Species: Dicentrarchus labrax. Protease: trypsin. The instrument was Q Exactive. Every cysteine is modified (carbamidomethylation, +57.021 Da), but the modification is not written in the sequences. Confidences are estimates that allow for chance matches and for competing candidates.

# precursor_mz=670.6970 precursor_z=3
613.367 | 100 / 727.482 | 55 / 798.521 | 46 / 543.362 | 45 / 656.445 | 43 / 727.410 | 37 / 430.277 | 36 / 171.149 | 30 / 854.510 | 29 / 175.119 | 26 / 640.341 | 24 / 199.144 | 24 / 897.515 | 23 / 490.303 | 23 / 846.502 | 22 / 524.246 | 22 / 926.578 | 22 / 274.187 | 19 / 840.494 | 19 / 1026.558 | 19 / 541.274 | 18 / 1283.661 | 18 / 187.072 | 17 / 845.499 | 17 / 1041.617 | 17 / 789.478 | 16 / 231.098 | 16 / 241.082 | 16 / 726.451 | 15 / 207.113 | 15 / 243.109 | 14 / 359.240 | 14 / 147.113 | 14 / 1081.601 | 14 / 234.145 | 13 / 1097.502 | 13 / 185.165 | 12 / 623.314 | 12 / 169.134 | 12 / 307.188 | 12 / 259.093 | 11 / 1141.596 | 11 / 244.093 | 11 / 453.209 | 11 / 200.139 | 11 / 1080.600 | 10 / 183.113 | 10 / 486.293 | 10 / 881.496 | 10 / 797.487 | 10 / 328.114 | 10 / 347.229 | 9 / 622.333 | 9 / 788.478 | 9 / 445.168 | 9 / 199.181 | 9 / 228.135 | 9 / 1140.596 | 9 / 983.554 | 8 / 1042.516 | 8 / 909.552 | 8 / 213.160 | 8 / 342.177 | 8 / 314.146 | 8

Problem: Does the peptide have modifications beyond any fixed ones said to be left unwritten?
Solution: None to report.

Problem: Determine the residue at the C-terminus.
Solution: R = arginine.

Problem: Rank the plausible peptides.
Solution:
* QVNQAVSNQDQAALLAALR [secure]

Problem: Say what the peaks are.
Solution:
m/z 175.119: y1
m/z 200.139: a2
m/z 228.135: b2
m/z 314.146: internal NQA
m/z 342.177: b3
m/z 359.240: y3
m/z 430.277: y4
m/z 445.168: internal SNQD
m/z 453.209: b4-NH3
m/z 524.246: b5-NH3
m/z 541.274: b5
m/z 543.362: y5
m/z 622.333: b6-H2O
m/z 623.314: b6-NH3
m/z 640.341: b6
m/z 656.445: y6
m/z 727.482: y7
m/z 798.521: y8
m/z 909.552: y9-NH3
m/z 926.578: y9